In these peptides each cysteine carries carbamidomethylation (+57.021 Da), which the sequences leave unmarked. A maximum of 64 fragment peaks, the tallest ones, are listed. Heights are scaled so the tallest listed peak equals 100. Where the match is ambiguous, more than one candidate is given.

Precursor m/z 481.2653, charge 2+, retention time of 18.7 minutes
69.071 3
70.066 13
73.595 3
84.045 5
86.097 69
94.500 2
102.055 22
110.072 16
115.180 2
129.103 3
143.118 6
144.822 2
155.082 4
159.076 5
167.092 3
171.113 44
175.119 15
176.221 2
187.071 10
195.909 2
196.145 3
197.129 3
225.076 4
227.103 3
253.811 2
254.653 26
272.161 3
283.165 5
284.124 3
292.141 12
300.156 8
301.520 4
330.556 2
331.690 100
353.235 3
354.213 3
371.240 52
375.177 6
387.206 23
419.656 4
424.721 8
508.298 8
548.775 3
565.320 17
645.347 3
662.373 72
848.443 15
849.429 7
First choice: IGEPGHPVR
Posterior probability: 99%
Could also be: none
Modified residues: none
Molecular formula: C42H68N14O12
Error: +2.0 ppm
Backbone bonds with an ion: 7 of 8
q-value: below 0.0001
Organism: Streptomyces peucetius
Neutral mass: 960.516 Da
Order not fixed by the main ion series: P7-V8
Explained peaks:
* 175.119 = y1
* 371.240 = y3
* 508.298 = y4
* 254.653 = y4++
* 565.320 = y5
* 283.165 = y5++
* 662.373 = y6
* 331.690 = y6++
* 848.443 = y8
* 424.721 = y8++
* 171.113 = b2
* 300.156 = b3
* 354.213 = y3-NH3
* 645.347 = y6-NH3
* 387.206 = y7-H2O++
* 143.118 = a2
* 272.161 = a3
* 155.082 = internal-PG
* 159.076 = internal-GE-CO
* 187.071 = internal-GE
* 197.129 = internal-PV
* 227.103 = internal-EP
* 284.124 = internal-GEP
* 292.141 = internal-PGH
* 70.066 = imm(P)
* 84.045 = imm(E-H2O)
* 86.097 = imm(L/I)
* 102.055 = imm(E)
* 110.072 = imm(H)

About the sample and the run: The sample comes from Streptomyces peucetius subsp. caesius. Proteins were cut into peptides with trypsin. MS/MS on Q Exactive HF, fragmentation by HCD.